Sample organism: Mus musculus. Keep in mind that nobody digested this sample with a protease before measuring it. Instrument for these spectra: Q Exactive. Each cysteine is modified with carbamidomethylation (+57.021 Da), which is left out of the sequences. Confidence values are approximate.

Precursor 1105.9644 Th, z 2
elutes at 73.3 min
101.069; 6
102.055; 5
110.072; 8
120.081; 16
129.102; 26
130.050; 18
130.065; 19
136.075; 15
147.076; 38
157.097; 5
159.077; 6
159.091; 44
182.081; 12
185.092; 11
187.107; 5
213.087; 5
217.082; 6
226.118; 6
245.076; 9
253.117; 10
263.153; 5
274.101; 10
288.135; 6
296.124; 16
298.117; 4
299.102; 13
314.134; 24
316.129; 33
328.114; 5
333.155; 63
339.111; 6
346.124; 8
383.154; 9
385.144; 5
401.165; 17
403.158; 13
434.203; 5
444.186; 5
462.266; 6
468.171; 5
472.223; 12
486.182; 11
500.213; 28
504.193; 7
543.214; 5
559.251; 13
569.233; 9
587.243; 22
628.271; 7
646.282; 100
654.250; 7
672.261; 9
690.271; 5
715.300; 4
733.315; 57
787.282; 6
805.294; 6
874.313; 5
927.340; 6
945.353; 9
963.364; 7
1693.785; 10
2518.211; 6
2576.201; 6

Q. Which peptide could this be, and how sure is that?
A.
1) SADETWDSAIDTWSPSEWQ: 99%

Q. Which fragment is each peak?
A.
147.08 → y(1)
333.16 → y(2)
646.28 → y(5)
733.32 → y(6)
159.08 → b(2)
274.10 → b(3)
504.19 → b(5)
690.27 → b(6)
805.29 → b(7)
963.36 → b(9)
130.05 → y(1)-NH3
316.13 → y(2)-NH3
444.19 → y(3)-H2O
628.27 → y(5)-H2O
715.30 → y(6)-H2O
486.18 → b(5)-H2O
672.26 → b(6)-H2O
787.28 → b(7)-H2O
874.31 → b(8)-H2O
945.35 → b(9)-H2O
157.10 → int. SP-CO
185.09 → int. SP
217.08 → int. DT
245.08 → int. DE
288.14 → int. TW
296.12 → int. PSE-H2O
314.13 → int. PSE
328.11 → int. DET-H2O
346.12 → int. DET
401.17 → int. SPSE
403.16 → int. TWD
500.21 → int. PSEW
101.07 → imm. Q
102.06 → imm. E
159.09 → imm. W

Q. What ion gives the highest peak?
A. m/z 646.282 corresponds to y(5), i.e. the last 5 residues (PSEWQ), charge 1+.